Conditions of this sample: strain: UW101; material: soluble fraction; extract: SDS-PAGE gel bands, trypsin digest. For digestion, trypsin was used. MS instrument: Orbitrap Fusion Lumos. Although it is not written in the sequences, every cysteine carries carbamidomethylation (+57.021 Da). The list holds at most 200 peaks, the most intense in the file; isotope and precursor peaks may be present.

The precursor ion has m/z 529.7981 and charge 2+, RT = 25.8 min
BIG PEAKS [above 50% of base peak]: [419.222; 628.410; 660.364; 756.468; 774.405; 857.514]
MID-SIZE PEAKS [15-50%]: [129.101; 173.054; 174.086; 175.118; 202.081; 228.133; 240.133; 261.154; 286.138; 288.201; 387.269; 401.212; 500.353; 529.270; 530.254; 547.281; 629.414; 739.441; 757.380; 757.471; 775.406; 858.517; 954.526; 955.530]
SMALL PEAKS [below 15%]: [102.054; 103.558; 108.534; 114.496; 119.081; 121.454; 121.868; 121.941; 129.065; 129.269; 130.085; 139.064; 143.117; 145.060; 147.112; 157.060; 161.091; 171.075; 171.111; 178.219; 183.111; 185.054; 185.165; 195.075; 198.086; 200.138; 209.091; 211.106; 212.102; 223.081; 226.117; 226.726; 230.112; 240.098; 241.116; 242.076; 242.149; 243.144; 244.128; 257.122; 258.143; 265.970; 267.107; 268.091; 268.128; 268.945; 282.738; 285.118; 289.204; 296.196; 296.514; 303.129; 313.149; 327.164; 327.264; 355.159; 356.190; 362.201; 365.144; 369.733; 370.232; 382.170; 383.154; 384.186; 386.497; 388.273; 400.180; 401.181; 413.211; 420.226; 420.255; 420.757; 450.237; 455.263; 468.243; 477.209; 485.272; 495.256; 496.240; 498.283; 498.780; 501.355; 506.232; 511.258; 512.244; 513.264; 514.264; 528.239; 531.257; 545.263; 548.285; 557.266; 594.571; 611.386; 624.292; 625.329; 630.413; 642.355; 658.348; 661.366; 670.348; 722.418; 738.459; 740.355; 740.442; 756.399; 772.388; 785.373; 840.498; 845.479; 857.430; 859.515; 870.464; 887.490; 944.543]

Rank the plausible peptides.
NSTQQLVLR
Match confidence: 0.99
Other candidates: none found

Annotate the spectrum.
174.086	a(2)
175.118	y(1)
185.054	b(2)-NH3
202.081	b(2)
285.118	b(3)-H2O
288.201	y(2)
289.204	y(2) iso1
303.129	b(3)
387.269	y(3)
388.273	y(3) iso1
420.255	y(7)-H2O++
420.757	y(7)-H2O++ iso1
500.353	y(4)
501.355	y(4) iso1
611.386	y(5)-NH3
628.410	y(5)
629.414	y(5) iso1
630.413	y(5) iso2
739.441	y(6)-NH3
740.442	y(6)-NH3 iso1
756.468	y(6)
757.471	y(6) iso1
857.514	y(7)
858.517	y(7) iso1
859.515	y(7) iso2
944.543	y(8)
Likely interfering peptide: DGLNLQGTNK (2+, m/z 530.27): y(1) 147.112, b(2) 173.054, y(2) 261.154, b(3) 286.138, y(3) 362.201, b(4) 400.180, y(4) 419.222, b(5) 513.264, y(5) 547.281, y(6) 660.364, y(7) 774.405, y(8) 887.490